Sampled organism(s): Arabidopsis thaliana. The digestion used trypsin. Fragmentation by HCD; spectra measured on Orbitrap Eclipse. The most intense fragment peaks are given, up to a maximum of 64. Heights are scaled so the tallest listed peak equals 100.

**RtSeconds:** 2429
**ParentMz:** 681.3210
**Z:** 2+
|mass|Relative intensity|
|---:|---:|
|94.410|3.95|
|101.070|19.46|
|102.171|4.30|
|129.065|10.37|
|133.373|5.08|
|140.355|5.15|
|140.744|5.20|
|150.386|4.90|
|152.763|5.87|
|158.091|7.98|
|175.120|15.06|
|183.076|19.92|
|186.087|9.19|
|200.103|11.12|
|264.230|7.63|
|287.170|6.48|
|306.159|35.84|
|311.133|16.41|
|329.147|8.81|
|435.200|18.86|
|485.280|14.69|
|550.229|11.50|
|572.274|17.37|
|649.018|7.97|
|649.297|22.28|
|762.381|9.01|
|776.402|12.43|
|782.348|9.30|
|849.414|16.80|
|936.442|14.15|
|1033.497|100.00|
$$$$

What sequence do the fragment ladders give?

Charge 2+ and m/z 681.3210 put the neutral mass of the precursor at 1360.627 Da.

Beginning at water plus a proton (19.018), read the y ions from the C-terminus:
y1 175.120: +156.102 = R
y2 306.159: +131.039 = M
y3 435.200: +129.041 = E
y4 550.229: +115.029 = D
y5 649.297: +99.068 = V
y6 762.381: +113.084 = L/I
y7 849.414: +87.033 = S
y8 936.442: +87.028 = S
y9 1033.497: +97.055 = P
What is left from the last y ion to MH+: 328.14 = an open gap

Putting the steps together: <328.14>PSSLVDEMR. This is not a full sequence. L is written for L/I.

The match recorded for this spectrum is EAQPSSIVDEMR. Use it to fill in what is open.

The gap of 328.14 is EAQ, calculated 328.138.
Whole peptide: calculated 1360.629 Da, measured 1360.627.

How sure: confident
Fragment assignments: 175.120 = y1, 306.159 = y2, 435.200 = y3, 550.229 = y4, 649.297 = y5, 762.381 = y6, 849.414 = y7, 936.442 = y8, 1033.497 = y9, 329.147 = b3, 158.091 = y1-NH3, 572.274 = y10-H2O^2+, 183.076 = b2-H2O, 311.133 = b3-H2O, 200.103 = internal AQ, 101.070 = Imm-Q